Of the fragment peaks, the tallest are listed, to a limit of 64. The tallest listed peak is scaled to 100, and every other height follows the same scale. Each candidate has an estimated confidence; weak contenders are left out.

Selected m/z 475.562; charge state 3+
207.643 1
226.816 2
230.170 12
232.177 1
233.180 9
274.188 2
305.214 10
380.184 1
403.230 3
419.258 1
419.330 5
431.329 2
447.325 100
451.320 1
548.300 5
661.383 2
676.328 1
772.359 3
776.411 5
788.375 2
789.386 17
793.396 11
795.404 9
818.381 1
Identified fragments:
mz,ion
380.18,b4++
305.21,tag ion
Candidates: {"[TMTpro]-HSDDFEQSR": "60%", "none of these": "40%"}
Precursor neutral mass: 1423.664 Da

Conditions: The protease used was trypsin. Instrument: Orbitrap Fusion Lumos.